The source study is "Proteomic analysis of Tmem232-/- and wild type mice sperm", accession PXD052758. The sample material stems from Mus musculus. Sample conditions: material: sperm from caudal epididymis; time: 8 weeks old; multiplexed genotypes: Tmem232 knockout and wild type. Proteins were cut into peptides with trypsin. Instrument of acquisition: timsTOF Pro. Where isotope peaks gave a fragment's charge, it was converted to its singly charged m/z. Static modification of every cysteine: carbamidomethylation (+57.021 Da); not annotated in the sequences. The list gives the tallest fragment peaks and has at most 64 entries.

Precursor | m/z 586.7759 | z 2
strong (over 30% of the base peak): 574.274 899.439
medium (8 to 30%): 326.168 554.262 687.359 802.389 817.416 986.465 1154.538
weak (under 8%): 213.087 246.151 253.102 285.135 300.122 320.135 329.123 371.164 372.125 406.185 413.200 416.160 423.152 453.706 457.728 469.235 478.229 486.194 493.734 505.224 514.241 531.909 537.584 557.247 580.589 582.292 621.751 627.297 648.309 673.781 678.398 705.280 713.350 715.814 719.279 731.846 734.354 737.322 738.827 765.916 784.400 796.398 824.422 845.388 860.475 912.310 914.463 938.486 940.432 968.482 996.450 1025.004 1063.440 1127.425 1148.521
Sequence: WSPDIPACAR, very high
Modified residues: only the fixed ones | Molecular formula: C51H77N15O15S | Monoisotopic mass: 1171.5444 Da | Error: -6.1 ppm | Share of listed intensity explained: 60% | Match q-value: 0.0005 | Residues the ladder does not order: P6-A7, C8-R10
Explained peaks: {"574.274": "y(5)", "899.439": "y(8)", "687.359": "y(6)", "802.389": "y(7)", "986.465": "y(9)", "326.168": "int PDI", "493.734": "y(9) 2+", "213.087": "int PD", "557.247": "y(5)-NH3", "329.123": "int PAC", "486.194": "b(4)", "406.185": "y(3)", "413.200": "int SPDI"}